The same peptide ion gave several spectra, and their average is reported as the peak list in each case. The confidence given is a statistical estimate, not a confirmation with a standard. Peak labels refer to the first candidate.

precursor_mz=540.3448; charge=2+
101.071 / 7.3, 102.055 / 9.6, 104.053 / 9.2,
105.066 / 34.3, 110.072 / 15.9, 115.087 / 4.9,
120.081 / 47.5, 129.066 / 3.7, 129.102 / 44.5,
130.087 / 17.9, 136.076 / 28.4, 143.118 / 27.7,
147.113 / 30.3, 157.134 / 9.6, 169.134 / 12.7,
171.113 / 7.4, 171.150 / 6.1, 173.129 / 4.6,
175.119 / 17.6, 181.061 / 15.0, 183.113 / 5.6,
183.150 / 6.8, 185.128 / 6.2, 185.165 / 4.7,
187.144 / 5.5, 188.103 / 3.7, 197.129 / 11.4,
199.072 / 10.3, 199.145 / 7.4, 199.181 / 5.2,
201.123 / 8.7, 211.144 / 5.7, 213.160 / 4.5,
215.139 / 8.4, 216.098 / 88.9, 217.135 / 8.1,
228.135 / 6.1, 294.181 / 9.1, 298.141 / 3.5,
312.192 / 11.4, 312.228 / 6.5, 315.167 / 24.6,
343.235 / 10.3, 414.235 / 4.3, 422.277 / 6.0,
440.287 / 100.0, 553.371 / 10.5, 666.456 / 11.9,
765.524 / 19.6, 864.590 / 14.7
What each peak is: 147.113 y1, 343.235 y3, 440.287 y4, 553.371 y5, 666.456 y6, 765.524 y7, 864.590 y8, 216.098 b2, 315.167 b3, 414.235 b4, 129.102 y1-H2O, 130.087 y1-NH3, 422.277 y4-H2O, 199.072 b2-NH3, 298.141 b3-NH3, 188.103 a2, 169.134 int PV-CO, 171.150 int VV-CO, 183.150 int LP-CO, 185.165 int VL-CO, 197.129 int PV, 199.145 int VV, 211.144 int LP, 213.160 int VL, 228.135 int QV, 294.181 int PPV, 312.228 int VVL, 101.071 Imm-Q
Ranked matches: {"SQVVLLPPVK": "firm, 99%"}
Share of listed intensity explained: 62%
Bonds covered: 7 of 9
From protein: Type I restriction enzyme EcoKI specificity subunit (hsdS, P05719)
Order not shown by the fragments: S1-Q2, P8-V9

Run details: The biological material was derived from Escherichia coli. Fragmentation was carried out by HCD.